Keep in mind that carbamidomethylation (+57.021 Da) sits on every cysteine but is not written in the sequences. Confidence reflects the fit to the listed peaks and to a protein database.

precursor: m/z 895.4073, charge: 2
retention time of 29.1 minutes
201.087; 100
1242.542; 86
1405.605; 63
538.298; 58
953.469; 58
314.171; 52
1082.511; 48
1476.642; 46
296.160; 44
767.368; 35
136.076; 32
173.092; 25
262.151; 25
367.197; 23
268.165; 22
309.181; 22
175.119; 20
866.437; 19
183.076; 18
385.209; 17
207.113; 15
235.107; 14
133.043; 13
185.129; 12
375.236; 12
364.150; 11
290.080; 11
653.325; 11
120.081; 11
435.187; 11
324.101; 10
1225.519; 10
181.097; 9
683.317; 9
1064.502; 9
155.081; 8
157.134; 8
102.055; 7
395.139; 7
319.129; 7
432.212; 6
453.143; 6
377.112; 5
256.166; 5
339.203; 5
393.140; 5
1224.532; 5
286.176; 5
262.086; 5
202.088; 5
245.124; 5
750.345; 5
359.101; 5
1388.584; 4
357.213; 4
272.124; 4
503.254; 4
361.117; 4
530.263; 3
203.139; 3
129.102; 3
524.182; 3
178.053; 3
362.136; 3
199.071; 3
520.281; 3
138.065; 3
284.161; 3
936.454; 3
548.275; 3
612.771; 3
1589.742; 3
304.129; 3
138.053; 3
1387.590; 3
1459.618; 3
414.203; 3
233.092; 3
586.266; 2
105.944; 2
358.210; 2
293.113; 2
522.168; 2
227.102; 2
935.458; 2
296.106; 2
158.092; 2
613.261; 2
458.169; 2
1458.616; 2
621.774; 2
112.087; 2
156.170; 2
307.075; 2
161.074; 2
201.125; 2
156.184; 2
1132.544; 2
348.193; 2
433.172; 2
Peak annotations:
| m/z | ion |
|---|---|
| 201.087 | b2 |
| 1242.542 | y10 |
| 1405.605 | y11 |
| 538.298 | y4 |
| 953.469 | y8 |
| 314.171 | b3 |
| 1082.511 | y9 |
| 1476.642 | y12 |
| 296.160 | b3-H2O |
| 767.368 | y6 |
| 136.076 | imm. Y |
| 173.092 | a2 |
| 262.151 | y2 |
| 367.197 | b4-H2O |
| 175.119 | y1 |
| 866.437 | y7 |
| 183.076 | b2-H2O |
| 385.209 | b4 |
| 207.113 | int(AY-CO) |
| 235.107 | int(AY) |
| 133.043 | imm. C(cam) |
| 185.129 | int(AI) |
| 375.236 | y3 |
| 290.080 | int(CE) |
| 653.325 | y5 |
| 324.101 | int(YC) |
| 1225.519 | y10-NH3 |
| 1064.502 | y9-H2O |
| 157.134 | int(AI-CO) |
| 102.055 | a1 |
| 395.139 | int(AYC) |
| 453.143 | int(YCE) |
| 377.112 | int(CES) |
| 256.166 | int(AIA) |
| 393.140 | int(NDY) |
| 1224.532 | y10-H2O |
| 286.176 | a3 |
| 262.086 | int(CE-CO) |
| 202.088 | b2 iso1 |
| 245.124 | y2-NH3 |
| 750.345 | y6-NH3 |
| 359.101 | int(CES-H2O) |
| 1388.584 | y11-NH3 |
| 357.213 | a4 |
| 530.263 | b5-H2O |
| 524.182 | int(AYCE) |
| 520.281 | a5 |
| 548.275 | b5 |
| 612.771 | y10-H2O²⁺ |
| 1387.590 | y11-H2O |
| 1459.618 | y12-NH3 |
| 358.210 | y3-NH3 |
| 935.458 | y8-H2O |
| 296.106 | int(YC-CO) |
| 158.092 | y1-NH3 |
| 613.261 | y10-NH3²⁺ |
| 621.774 | y10²⁺ |
| 112.087 | imm. R-NH3 |
| 201.125 | int(IS) |
| 348.193 | int(IAY) |
Leading candidate: EAIAYCESVNDYISR 0.99
PTMs: only the fixed ones | Chemical formula: C76H116N20O28S | Matched intensity: 83% | Bond coverage: 13 of 14 | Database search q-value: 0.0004 | Precursor neutral mass: 1788.800 Da | Order taken from the database: E1-A2

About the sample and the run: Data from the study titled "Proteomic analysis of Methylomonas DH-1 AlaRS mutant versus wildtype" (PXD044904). Sample species: Methylomonas sp. Recorded for this sample: strain: DH-1; material: cells; medium: nitrate mineral salts medium with 20% methane. Digestion was done with trypsin. Acquisition details: instrument Q Exactive Plus, fragmentation HCD.